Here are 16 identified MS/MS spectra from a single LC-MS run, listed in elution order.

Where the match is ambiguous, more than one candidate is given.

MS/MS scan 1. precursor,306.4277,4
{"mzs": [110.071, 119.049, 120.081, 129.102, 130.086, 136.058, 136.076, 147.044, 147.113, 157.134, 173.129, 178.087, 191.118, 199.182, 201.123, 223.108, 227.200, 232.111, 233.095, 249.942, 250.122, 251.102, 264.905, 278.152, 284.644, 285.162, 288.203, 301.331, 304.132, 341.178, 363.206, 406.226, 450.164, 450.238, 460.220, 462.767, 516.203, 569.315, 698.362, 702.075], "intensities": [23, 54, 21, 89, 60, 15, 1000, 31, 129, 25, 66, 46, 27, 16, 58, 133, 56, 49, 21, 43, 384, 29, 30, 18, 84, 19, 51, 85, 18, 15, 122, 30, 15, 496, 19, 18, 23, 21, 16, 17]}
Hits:
1. QGILLEHREK [very likely]
Chemical formula: C53H91N17O16
Precursor mass error: -1.0 ppm
Protein match: Peroxiredoxin-like 2A (Prxl2a, Q9CYH2)
Residues: 181-190
Annotation: 147.113 -> y1 | 569.315 -> y4 | 285.162 -> y4²⁺ | 698.362 -> y5 | 406.226 -> y6²⁺ | 462.767 -> y7²⁺ | 129.102 -> y1-H2O | 130.086 -> y1-NH3 | 110.071 -> Imm-H

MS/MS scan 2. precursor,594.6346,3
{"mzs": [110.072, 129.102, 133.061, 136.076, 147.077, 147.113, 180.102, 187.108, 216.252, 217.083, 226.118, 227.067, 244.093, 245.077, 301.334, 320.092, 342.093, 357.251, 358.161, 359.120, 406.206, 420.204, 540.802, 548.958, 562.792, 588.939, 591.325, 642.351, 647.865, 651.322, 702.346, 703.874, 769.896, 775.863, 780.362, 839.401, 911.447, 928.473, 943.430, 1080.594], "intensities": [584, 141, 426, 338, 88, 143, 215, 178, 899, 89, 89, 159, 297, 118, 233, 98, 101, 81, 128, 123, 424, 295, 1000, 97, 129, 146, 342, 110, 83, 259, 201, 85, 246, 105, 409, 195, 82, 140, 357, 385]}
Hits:
1. DQDELTPGAAGHSRVTK [very likely]
Chemical formula: C73H120N24O28
Precursor mass error: +6.5 ppm
Protein match: Scaffold attachment factor B2 (Safb2, Q80YR5)
Residues: 588-604
Annotation: 147.113 -> y1 | 1080.594 -> y11 | 540.802 -> y11²⁺ | 591.325 -> y12²⁺ | 647.865 -> y13²⁺ | 769.896 -> y15²⁺ | 244.093 -> b2 | 359.120 -> b3 | 129.102 -> y1-H2O | 703.874 -> y14-NH3²⁺ | 227.067 -> b2-NH3 | 342.093 -> b3-NH3 | 226.118 -> int(PGA) | 358.161 -> int(DEL) | 110.072 -> Imm-H

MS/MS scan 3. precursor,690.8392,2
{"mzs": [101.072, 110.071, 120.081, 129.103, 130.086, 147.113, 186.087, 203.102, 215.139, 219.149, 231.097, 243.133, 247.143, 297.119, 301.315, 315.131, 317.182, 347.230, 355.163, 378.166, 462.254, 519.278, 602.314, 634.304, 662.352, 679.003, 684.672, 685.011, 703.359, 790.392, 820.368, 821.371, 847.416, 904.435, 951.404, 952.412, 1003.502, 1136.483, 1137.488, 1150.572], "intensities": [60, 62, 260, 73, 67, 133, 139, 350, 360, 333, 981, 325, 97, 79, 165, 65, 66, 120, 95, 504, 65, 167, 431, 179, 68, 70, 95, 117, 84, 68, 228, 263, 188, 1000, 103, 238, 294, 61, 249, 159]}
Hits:
1. TEFVGGSTPEQTK [very likely]
Chemical formula: C59H93N15O23
Precursor mass error: +5.0 ppm
Protein match: Autophagy-related protein 2 homolog B (Atg2b, Q80XK6)
Residues: 790-802
Annotation: 147.113 -> y1 | 602.314 -> y5 | 703.359 -> y6 | 790.392 -> y7 | 847.416 -> y8 | 904.435 -> y9 | 1003.502 -> y10 | 1150.572 -> y11 | 231.097 -> b2 | 378.166 -> b3 | 129.103 -> y1-H2O | 130.086 -> y1-NH3 | 203.102 -> a2 | 219.149 -> int(FV-CO) | 247.143 -> int(FV) | 355.163 -> int(PEQ) | 101.072 -> Imm-Q | 120.081 -> Imm-F

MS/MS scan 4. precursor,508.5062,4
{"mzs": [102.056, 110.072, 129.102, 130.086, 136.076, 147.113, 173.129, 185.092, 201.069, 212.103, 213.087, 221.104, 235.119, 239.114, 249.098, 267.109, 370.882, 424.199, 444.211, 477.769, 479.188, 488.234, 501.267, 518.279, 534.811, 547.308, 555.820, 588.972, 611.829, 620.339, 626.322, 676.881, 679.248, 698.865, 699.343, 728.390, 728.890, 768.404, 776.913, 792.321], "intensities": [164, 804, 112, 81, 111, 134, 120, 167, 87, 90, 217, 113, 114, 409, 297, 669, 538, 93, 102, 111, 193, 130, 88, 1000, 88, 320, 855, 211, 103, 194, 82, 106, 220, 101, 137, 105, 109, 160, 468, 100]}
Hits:
1. HEPDPCLEPAPGRRVAMR [very likely]
Chemical formula: C85H139N29O25S2
Precursor mass error: +0.9 ppm
Protein match: Serine/threonine-protein kinase BRSK1 (Brsk1, Q5RJI5)
Residues: 290-307
Annotation: 555.820 -> y10²⁺ | 370.882 -> y10³⁺ | 620.339 -> y11²⁺ | 676.881 -> y12²⁺ | 728.390 -> y13²⁺ | 776.913 -> y14²⁺ | 518.279 -> y14³⁺ | 588.972 -> y16³⁺ | 267.109 -> b2 | 479.188 -> b4 | 679.248 -> b6 | 547.308 -> y10-NH3²⁺ | 611.829 -> y11-NH3²⁺ | 768.404 -> y14-NH3²⁺ | 249.098 -> b2-H2O | 239.114 -> a2 | 185.092 -> int(PD-CO) | 201.069 -> int(PC) | 213.087 -> int(PD) | 102.056 -> Imm-E | 110.072 -> Imm-H | 728.890 -> y13²⁺ isotope

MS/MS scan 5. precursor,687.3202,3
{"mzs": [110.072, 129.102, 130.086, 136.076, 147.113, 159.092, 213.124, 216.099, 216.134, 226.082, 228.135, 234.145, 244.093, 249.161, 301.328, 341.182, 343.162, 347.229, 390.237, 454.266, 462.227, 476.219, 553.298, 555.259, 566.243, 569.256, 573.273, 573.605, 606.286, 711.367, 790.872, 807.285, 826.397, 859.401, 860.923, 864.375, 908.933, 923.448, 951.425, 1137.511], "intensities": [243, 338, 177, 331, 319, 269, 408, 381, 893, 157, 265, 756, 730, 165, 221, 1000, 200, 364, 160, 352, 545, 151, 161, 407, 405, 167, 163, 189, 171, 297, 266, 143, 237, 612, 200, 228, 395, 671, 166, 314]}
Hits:
1. NEVHEREGWPDSAYGVSK [near certain]
Chemical formula: C89H130N26O31
Precursor mass error: -0.4 ppm
Protein match: Carbonyl reductase [NADPH] 3 (Cbr3, Q8K354)
Residues: 181-198
Annotation: 147.113 -> y1 | 234.145 -> y2 | 390.237 -> y4 | 553.298 -> y5 | 711.367 -> y7 | 826.397 -> y8 | 923.448 -> y9 | 462.227 -> y9²⁺ | 790.872 -> y14²⁺ | 859.401 -> y15²⁺ | 573.273 -> y15³⁺ | 908.933 -> y16²⁺ | 244.093 -> b2 | 343.162 -> b3 | 951.425 -> b8 | 476.219 -> b8²⁺ | 1137.511 -> b9 | 569.256 -> b9²⁺ | 864.375 -> b15²⁺ | 129.102 -> y1-H2O | 130.086 -> y1-NH3 | 216.134 -> y2-H2O | 226.082 -> b2-H2O | 216.099 -> a2 | 110.072 -> Imm-H | 136.076 -> Imm-Y | 159.092 -> Imm-W | 573.605 -> y15³⁺ isotope

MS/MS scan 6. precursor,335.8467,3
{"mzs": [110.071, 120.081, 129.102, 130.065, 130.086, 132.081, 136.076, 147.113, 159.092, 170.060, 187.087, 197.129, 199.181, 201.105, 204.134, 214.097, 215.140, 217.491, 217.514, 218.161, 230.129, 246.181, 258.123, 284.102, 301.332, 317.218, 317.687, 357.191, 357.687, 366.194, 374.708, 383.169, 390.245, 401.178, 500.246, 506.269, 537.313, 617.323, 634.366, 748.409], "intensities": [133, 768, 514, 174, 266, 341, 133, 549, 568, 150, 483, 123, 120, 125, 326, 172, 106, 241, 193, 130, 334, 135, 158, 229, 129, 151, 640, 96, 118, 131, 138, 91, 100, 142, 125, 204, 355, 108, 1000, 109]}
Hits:
1. AWNPFRSK [near certain]
Chemical formula: C47H68N14O11
Precursor mass error: -0.9 ppm
Protein match: rRNA 2'-O-methyltransferase fibrillarin (Fbl, P35550)
Residues: 142-149
Annotation: 147.113 -> y1 | 390.245 -> y3 | 537.313 -> y4 | 634.366 -> y5 | 317.687 -> y5²⁺ | 748.409 -> y6 | 374.708 -> y6²⁺ | 258.123 -> b2 | 129.102 -> y1-H2O | 130.086 -> y1-NH3 | 366.194 -> y6-NH3²⁺ | 230.129 -> a2 | 120.081 -> Imm-F | 159.092 -> Imm-W

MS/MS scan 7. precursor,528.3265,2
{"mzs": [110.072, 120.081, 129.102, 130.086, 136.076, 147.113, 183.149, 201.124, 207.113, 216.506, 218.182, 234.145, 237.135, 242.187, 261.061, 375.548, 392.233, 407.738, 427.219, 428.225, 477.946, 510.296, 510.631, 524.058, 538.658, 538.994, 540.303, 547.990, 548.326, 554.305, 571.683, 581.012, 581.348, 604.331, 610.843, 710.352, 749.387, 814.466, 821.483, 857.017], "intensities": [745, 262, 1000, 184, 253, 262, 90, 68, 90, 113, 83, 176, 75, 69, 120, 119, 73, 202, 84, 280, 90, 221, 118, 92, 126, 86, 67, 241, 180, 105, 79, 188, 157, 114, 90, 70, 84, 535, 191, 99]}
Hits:
1. KLPLTDLQK [very likely]
Chemical formula: C48H86N12O14
Precursor mass error: -0.2 ppm
Protein match: Amphoterin-induced protein 1 (Amigo1, Q80ZD8)
Residues: 199-207
Annotation: 147.113 -> y1 | 604.331 -> y5 | 814.466 -> y7 | 407.738 -> y7²⁺ | 242.187 -> b2 | 129.102 -> y1-H2O | 130.086 -> y1-NH3

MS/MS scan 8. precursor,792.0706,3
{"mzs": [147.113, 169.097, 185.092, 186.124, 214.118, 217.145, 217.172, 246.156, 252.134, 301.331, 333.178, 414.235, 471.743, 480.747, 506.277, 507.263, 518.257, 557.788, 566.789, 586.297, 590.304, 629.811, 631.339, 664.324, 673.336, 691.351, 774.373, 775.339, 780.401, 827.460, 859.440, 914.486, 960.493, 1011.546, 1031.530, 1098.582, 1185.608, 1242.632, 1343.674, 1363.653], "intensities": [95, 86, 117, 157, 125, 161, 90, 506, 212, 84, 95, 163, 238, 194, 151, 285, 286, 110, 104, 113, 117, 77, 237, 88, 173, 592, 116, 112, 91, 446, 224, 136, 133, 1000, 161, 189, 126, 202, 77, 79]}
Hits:
1. QRSAFTPATATGSSPSPVLGQGEK [near certain]
Chemical formula: C101H164N30O36
Precursor mass error: -1.0 ppm
Protein match: Intersectin-1 (Itsn1, Q9Z0R4)
Residues: 882-905
Annotation: 147.113 -> y1 | 333.178 -> y3 | 518.257 -> y5 | 631.339 -> y6 | 827.460 -> y8 | 414.235 -> y8²⁺ | 914.486 -> y9 | 1011.546 -> y10 | 506.277 -> y10²⁺ | 1098.582 -> y11 | 1185.608 -> y12 | 1242.632 -> y13 | 1343.674 -> y14 | 590.304 -> b5 | 691.351 -> b6 | 859.440 -> b8 | 960.493 -> b9 | 480.747 -> b9²⁺ | 1031.530 -> b10 | 566.789 -> b11²⁺ | 1363.653 -> b14 | 774.373 -> b16²⁺ | 673.336 -> b6-H2O | 471.743 -> b9-H2O²⁺ | 507.263 -> b10-H2O²⁺ | 557.788 -> b11-H2O²⁺ | 586.297 -> b12-H2O²⁺ | 629.811 -> b13-H2O²⁺ | 169.097 -> int(PA) | 185.092 -> int(SP)

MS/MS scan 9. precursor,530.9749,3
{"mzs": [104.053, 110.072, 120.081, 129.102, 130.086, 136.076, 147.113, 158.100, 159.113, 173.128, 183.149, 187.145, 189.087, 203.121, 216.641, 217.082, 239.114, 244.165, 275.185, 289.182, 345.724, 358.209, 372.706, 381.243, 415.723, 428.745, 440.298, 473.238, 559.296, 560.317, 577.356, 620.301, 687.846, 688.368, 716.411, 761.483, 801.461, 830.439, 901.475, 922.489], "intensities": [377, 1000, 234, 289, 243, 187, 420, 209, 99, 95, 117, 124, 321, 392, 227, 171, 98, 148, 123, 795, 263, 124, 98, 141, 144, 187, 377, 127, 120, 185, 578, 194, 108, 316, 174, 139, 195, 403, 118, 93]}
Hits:
1. RVLAHLAPLFDNPK [near certain]
Chemical formula: C74H119N21O18
Precursor mass error: -0.8 ppm
Protein match: Integrator complex subunit 3 (Ints3, Q7TPD0)
Residues: 466-479
Annotation: 147.113 -> y1 | 244.165 -> y2 | 358.209 -> y3 | 473.238 -> y4 | 620.301 -> y5 | 830.439 -> y7 | 415.723 -> y7²⁺ | 901.475 -> y8 | 440.298 -> b4 | 577.356 -> b5 | 289.182 -> b5²⁺ | 345.724 -> b6²⁺ | 761.483 -> b7 | 381.243 -> b7²⁺ | 129.102 -> y1-H2O | 130.086 -> y1-NH3 | 120.081 -> b2-NH3²⁺ | 110.072 -> Imm-H

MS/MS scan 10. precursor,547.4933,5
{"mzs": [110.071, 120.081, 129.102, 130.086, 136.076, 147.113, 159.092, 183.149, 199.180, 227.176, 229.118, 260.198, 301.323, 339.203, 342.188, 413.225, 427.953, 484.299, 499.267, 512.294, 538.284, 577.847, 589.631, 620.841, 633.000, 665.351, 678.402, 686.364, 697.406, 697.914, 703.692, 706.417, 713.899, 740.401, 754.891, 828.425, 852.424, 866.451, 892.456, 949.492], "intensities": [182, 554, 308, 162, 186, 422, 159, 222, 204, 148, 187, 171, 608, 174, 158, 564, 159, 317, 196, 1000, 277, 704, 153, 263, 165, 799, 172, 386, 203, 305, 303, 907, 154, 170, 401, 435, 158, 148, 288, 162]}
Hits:
1. RNAAVIDPLQFHMGVDRPGVTNVAR [very likely]
Chemical formula: C118H193N39O34S
Precursor mass error: +0.3 ppm
Protein match: Ribosomal protein S6 kinase alpha-5 (Rps6ka5, Q8C050)
Residues: 385-409
Annotation: 620.841 -> y12²⁺ | 686.364 -> y13²⁺ | 754.891 -> y14²⁺ | 828.425 -> y15²⁺ | 892.456 -> y16²⁺ | 633.000 -> y17³⁺ | 665.351 -> y18³⁺ | 703.692 -> y19³⁺ | 342.188 -> b3 | 413.225 -> b4 | 512.294 -> b5 | 740.401 -> b7 | 484.299 -> a5 | 229.118 -> int(ID) | 339.203 -> int(PLQ) | 110.071 -> Imm-H | 120.081 -> Imm-F

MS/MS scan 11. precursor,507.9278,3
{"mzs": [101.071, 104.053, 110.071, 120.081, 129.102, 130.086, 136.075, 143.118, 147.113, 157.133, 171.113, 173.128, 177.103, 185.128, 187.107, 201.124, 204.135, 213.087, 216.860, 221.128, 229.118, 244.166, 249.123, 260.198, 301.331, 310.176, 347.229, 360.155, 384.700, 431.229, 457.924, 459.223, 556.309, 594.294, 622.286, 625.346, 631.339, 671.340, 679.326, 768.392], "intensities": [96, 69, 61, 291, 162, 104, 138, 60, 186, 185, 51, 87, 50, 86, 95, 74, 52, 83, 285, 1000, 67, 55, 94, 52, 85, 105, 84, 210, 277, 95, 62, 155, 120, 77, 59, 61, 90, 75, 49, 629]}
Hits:
1. AIANECQANFISIK [very likely]
Chemical formula: C66H108N18O21S
Precursor mass error: -2.7 ppm
Protein match: Transitional endoplasmic reticulum ATPase (Vcp, Q01853)
Residues: 530-543
Annotation: 147.113 -> y1 | 260.198 -> y2 | 347.229 -> y3 | 185.128 -> b2 | 129.102 -> y1-H2O | 130.086 -> y1-NH3 | 157.133 -> a2 | 101.071 -> Imm-Q | 120.081 -> Imm-F

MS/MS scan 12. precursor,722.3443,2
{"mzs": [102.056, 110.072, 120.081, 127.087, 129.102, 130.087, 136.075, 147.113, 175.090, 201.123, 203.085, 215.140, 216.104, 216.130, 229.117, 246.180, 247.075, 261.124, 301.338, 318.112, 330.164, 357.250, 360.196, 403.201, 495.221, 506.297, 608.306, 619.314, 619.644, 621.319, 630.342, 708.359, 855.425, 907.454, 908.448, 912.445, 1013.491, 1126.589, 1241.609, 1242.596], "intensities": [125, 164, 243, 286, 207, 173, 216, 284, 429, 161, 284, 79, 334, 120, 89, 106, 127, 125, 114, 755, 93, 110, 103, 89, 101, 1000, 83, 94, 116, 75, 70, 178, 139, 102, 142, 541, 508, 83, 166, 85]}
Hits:
1. AMDLTGFSDPYVK [near certain]
Chemical formula: C65H98N14O21S
Precursor mass error: -0.8 ppm
Protein match: Synaptotagmin-3 (Syt3, O35681)
Residues: 457-469
Annotation: 147.113 -> y1 | 246.180 -> y2 | 506.297 -> y4 | 621.319 -> y5 | 708.359 -> y6 | 855.425 -> y7 | 912.445 -> y8 | 1013.491 -> y9 | 1126.589 -> y10 | 1241.609 -> y11 | 203.085 -> b2 | 318.112 -> b3 | 129.102 -> y1-H2O | 130.087 -> y1-NH3 | 175.090 -> a2 | 201.123 -> int(DL-CO) | 215.140 -> int(LT) | 229.117 -> int(DL) | 247.075 -> int(MD) | 261.124 -> int(PY) | 330.164 -> int(DLT) | 120.081 -> Imm-F | 136.075 -> Imm-Y

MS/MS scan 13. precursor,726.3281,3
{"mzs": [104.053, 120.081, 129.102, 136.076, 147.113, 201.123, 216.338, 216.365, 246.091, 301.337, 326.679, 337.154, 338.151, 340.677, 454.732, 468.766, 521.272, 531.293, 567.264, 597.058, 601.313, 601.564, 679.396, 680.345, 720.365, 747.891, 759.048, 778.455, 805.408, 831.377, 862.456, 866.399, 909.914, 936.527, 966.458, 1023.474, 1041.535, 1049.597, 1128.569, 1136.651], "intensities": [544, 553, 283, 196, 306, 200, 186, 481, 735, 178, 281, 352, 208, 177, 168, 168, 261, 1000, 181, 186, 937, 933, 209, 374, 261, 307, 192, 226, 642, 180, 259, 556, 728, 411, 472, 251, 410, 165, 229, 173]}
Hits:
1. MNLSAIQDREICCYSISCK [very likely]
Chemical formula: C89H149N25O30S4
Precursor mass error: -7.4 ppm
Annotation: 147.113 -> y1 | 337.154 -> y3 | 866.399 -> y15²⁺ | 909.914 -> y16²⁺ | 966.458 -> y17²⁺ | 1023.474 -> y18²⁺ | 246.091 -> b2 | 129.102 -> y1-H2O | 104.053 -> Imm-M | 136.076 -> Imm-Y
Looks chimeric with: SRQPPLVTGISPNEGIPWTK, 3+, precursor 726.39. Ions: 531.293 -> y4 | 778.455 -> b7 | 936.527 -> b9 | 1041.535 -> y9 | 1128.569 -> y10

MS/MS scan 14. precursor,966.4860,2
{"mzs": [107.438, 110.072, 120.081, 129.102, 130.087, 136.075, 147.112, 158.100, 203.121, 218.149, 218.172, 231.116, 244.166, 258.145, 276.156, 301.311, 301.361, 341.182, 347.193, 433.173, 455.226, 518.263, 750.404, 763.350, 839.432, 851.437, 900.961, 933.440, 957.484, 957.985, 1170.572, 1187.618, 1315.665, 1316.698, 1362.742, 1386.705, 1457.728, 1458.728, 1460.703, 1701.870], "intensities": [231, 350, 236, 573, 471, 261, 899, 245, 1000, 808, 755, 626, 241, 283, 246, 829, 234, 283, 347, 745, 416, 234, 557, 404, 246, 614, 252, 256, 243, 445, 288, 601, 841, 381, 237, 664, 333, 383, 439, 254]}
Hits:
1. MVSDIAGAWQRLEQAEK [near certain]
Chemical formula: C83H134N24O27S
Precursor mass error: +0.2 ppm
Protein match: Alpha-actinin-2 (Actn2, Q9JI91)
Residues: 367-383
Annotation: 147.112 -> y1 | 276.156 -> y2 | 347.193 -> y3 | 1187.618 -> y9 | 1315.665 -> y11 | 1386.705 -> y12 | 750.404 -> y13²⁺ | 1701.870 -> y15 | 851.437 -> y15²⁺ | 900.961 -> y16²⁺ | 231.116 -> b2 | 433.173 -> b4 | 1457.728 -> b13 | 129.102 -> y1-H2O | 130.087 -> y1-NH3 | 258.145 -> y2-H2O | 1170.572 -> y9-NH3 | 203.121 -> a2 | 957.484 -> p-H2O²⁺ | 957.985 -> p-NH3²⁺ | 1458.728 -> b13 isotope

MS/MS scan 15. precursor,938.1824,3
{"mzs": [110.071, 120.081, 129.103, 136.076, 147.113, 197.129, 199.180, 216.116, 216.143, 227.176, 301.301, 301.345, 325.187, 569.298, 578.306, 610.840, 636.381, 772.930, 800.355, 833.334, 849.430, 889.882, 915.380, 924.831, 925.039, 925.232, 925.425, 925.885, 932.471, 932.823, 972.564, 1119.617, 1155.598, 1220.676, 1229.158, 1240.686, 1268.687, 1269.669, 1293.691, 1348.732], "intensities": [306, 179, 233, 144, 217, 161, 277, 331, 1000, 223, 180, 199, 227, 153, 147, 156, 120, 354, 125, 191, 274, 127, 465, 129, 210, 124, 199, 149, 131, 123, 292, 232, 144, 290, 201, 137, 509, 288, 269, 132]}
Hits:
1. LLEGEENRITIPVQTFSNLQIRGGK [very likely]
Chemical formula: C123H206N36O39
Precursor mass error: +0.4 ppm
Protein match: Isoform 2 of Glial fibrillary acidic protein (Gfap, P03995-2)
Residues: 366-390
Annotation: 147.113 -> y1 | 972.564 -> y9 | 1119.617 -> y10 | 1220.676 -> y11 | 610.840 -> y11²⁺ | 1348.732 -> y12 | 772.930 -> y14²⁺ | 1229.158 -> y22²⁺ | 1293.691 -> y23²⁺ | 227.176 -> b2 | 1155.598 -> b10 | 578.306 -> b10²⁺ | 1268.687 -> b11 | 129.103 -> y1-H2O | 569.298 -> b10-H2O²⁺ | 199.180 -> a2 | 1240.686 -> a11 | 197.129 -> int(PV) | 325.187 -> int(PVQ) | 120.081 -> Imm-F

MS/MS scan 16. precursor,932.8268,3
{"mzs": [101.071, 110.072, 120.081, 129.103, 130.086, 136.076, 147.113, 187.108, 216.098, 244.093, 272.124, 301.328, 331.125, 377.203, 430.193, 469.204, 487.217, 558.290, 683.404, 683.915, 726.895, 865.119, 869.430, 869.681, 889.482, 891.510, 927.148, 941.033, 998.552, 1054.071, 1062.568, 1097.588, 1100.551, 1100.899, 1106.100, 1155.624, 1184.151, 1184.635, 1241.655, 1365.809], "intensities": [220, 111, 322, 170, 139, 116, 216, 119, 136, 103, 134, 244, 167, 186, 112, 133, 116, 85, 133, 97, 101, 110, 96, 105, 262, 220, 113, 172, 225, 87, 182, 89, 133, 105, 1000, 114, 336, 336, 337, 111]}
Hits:
1. VSQDGVSQDVSETVPRLPGELLITEK [very likely]
Chemical formula: C120H202N32O44
Precursor mass error: +1.2 ppm
Annotation: 147.113 -> y1 | 377.203 -> y3 | 1365.809 -> y12 | 683.404 -> y12²⁺ | 891.510 -> y16²⁺ | 941.033 -> y17²⁺ | 998.552 -> y18²⁺ | 1062.568 -> y19²⁺ | 1106.100 -> y20²⁺ | 1155.624 -> y21²⁺ | 1184.151 -> y22²⁺ | 1241.655 -> y23²⁺ | 187.108 -> b2 | 430.193 -> b4 | 487.217 -> b5 | 129.103 -> y1-H2O | 130.086 -> y1-NH3 | 1054.071 -> y19-NH3²⁺ | 1097.588 -> y20-NH3²⁺ | 469.204 -> b5-H2O | 927.148 -> p-NH3³⁺ | 216.098 -> int(SQ) | 244.093 -> int(QD) | 272.124 -> int(DGV) | 331.125 -> int(SQD) | 101.071 -> Imm-Q

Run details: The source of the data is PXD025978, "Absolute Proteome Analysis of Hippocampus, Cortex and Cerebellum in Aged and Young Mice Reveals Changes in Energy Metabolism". The analysed material came from Mus musculus. Cleaved with trypsin. Setup: Q Exactive HF, HCD.